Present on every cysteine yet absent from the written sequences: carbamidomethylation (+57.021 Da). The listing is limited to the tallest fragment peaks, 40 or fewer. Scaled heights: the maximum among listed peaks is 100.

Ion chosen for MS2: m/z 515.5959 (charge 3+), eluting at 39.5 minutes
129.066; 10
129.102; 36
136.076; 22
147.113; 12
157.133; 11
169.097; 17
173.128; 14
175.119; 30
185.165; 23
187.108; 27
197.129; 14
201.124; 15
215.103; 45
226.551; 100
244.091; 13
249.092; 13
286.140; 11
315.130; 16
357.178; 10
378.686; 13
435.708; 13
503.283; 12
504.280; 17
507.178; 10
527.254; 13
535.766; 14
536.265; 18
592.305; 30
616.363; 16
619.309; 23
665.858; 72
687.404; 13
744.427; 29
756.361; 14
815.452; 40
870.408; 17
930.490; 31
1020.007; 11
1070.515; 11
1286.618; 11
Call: M[Oxidation]TLLSLNHDTVER
How sure: very strong, 99%
Modified residues: oxidation on M1
Theoretical neutral mass: 1543.7664 Da
Share of listed intensity explained: 26%
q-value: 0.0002
Source protein: F-box domain-containing protein (FOMPIDRAFT_1025219, S8DUP3)
Precursor neutral mass: 1543.766 Da
Peak identities:
* 175.119 = y1
* 249.092 = b2
* 378.686 = y6^2
* 435.708 = y7^2
* 504.280 = y4
* 527.254 = y9-NH3^2
* 535.766 = y9^2
* 536.265 = y9^2 isotope
* 592.305 = y10^2
* 619.309 = y5
* 756.361 = y6
* 870.408 = y7
* 1070.515 = y9
Further peaks fit a co-eluting peptide: VDAGAIDQLK [z=2] - y1 147.113, b2 215.103, b3 286.140, y4 503.283, y5 616.363, y6 687.404, y7 744.427, y9 930.490

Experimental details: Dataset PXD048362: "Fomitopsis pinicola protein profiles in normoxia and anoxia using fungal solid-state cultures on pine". Sample: Fomitopsis pinicola. Shotgun proteomics compared the brown-rot fungus Fomitopsis pinicola grown in solid-state culture on pine wood under normoxia (air) and anoxia (nitrogen). The aim was to characterise the molecular changes, including wood-degrading enzymes, induced by each atmosphere. The sample was digested using trypsin. Mass spectrometer used: Orbitrap Exploris 480.